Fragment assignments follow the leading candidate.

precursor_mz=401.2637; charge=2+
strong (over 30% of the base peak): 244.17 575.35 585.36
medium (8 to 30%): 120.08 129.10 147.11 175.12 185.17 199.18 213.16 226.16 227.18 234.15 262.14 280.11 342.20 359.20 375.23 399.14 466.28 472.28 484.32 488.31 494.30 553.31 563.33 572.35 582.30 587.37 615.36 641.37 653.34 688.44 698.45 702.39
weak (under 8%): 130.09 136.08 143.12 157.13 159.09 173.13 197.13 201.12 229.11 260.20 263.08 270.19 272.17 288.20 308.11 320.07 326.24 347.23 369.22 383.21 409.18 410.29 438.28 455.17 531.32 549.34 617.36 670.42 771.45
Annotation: {"y1+ +R": 175.12, "y2+ +L": 288.20, "y5+ +SLS": 575.35, "y6+ +I": 688.44, "b2+ +II": 227.18, "y2-H2O+": 270.19, "y6-H2O+": 670.42, "a2+": 199.18}
Suggested sequence: IISLSLR (prob. 0.30); alternatively LLSITVR (prob. 0.25); alternatively LISSLLR (prob. 0.10); alternatively LLSTVIR (prob. 0.05)
More than one sequence is compatible with the scan.

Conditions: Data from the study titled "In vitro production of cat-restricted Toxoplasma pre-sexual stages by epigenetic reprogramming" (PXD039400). The study covers Homo sapiens and Toxoplasma gondii RH. The study tests whether the transcription factors AP2XII-1 and AP2XI-2 repress merozoite genes in Toxoplasma tachyzoites. Human fibroblasts were infected with an RH strain in which both factors carry auxin-inducible degrons. The cells were treated with indole-3-acetic acid for 24, 32 or 48 h or mock-treated, and whole-proteome changes were measured in three biological replicates per condition. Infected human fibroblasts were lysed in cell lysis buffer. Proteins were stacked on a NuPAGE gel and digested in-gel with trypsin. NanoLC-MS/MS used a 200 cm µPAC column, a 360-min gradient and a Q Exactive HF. Sample conditions: strain: RH AP2XII-1 mAID / AP2XI-2 mAID; material: infected human foreskin fibroblast cells; genotype: AP2XII-1 and AP2XI-2 conditional double knockdown (auxin-inducible degron); treatment: indole-3-acetic acid (AP2 depletion); time: 48 h; medium: DMEM with 10% fetal bovine serum. The digesting enzyme was trypsin. Analysis was carried out on Q Exactive HF.